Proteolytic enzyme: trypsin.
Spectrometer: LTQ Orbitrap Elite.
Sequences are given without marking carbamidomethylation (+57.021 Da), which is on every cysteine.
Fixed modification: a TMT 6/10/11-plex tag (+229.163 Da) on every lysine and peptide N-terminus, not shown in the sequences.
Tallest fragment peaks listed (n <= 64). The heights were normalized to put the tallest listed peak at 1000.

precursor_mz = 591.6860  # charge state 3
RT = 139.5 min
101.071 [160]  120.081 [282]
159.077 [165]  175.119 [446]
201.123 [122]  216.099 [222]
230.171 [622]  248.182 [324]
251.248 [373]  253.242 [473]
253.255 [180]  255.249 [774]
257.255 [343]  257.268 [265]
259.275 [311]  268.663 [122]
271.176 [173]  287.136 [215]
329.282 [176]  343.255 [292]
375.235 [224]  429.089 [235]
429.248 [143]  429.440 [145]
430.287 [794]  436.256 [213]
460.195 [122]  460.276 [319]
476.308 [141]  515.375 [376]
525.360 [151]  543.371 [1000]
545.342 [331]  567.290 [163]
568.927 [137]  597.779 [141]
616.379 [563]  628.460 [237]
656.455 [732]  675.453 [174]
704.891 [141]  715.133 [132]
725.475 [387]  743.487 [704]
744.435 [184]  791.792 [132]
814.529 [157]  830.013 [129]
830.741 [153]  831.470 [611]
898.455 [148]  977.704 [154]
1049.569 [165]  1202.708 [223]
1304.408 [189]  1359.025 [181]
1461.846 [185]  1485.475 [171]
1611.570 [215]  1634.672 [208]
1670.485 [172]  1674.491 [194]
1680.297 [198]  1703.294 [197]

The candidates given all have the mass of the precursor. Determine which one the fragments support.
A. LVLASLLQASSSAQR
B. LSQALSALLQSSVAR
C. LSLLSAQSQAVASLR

C (LSLLSAQSQAVASLR).

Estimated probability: 0.99
Peak labels:
175.119	y1
375.235	y3
545.342	y5
616.379	y6
744.435	y7
831.470	y8
343.255	b1
430.287	b2
543.371	b3
656.455	b4
743.487	b5
814.529	b6
271.176	y2-NH3
429.248	y4-NH3
525.360	b3-H2O
725.475	b5-H2O
515.375	a3
628.460	a4
159.077	int. SA
201.123	int. SL
216.099	int. QS
287.136	int. SAQ
101.071	imm(Q)
230.171	cleaved tag